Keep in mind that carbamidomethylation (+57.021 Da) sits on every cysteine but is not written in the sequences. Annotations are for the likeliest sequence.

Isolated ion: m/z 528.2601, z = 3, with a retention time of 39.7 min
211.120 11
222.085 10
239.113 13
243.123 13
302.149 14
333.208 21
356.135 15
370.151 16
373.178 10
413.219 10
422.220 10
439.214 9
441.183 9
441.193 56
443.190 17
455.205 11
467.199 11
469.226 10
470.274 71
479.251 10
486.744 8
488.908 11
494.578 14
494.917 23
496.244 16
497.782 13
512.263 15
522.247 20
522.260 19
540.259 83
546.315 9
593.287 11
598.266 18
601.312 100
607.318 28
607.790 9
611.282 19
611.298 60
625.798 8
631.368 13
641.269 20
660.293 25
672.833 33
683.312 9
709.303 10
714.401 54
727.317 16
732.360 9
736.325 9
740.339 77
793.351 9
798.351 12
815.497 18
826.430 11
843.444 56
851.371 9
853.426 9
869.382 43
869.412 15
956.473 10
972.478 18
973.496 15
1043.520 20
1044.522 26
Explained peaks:
211.120 → a2
239.113 → b2
333.208 → y3
356.135 → int MHS
370.151 → b3
413.219 → y7-H2O++
422.220 → y7++
439.214 → int HMAV
441.193 → b4
455.205 → int MHSV
469.226 → int LMHS
470.274 → y4
486.744 → y8++
494.578 → y13+++
494.917 → y13+++ iso1
512.263 → a5
522.247 → b5-H2O
522.260 → y9++
540.259 → b5
593.287 → b6-H2O
601.312 → y5
607.318 → y11++
611.298 → b6
625.798 → b11++
660.293 → b12-H2O++
672.833 → y12++
714.401 → y6
732.360 → y13-H2O++
740.339 → b7
843.444 → y7
851.371 → b8-H2O
869.382 → b8
972.478 → y8
1043.520 → y9
Top candidate: THMAVAEELMHSVK
Match probability: 99%
Other possibilities: nothing close
Formula: C67H111N19O21S2
Monoisotopic mass: 1581.7643 Da
Cleavages seen: 11 of 13
Source protein: Uncharacterized protein (NEF87_004051, A0ABY6HWK5)
Species: Candidatus Lokiarchaeum
Observed mass: 1581.758 Da
Residues whose order the peaks leave open: S12-K14

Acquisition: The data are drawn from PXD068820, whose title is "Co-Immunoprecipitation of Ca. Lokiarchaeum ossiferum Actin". Organism(s): Candidatus Lokiarchaeum ossiferum. Conditions of this sample: material: formaldehyde-crosslinked cell lysate; treatment: anti-Lokiactin antibody pull-down; extract: immunoprecipitation, on-bead digest. Digest: trypsin. Note that the instrument was timsTOF HT.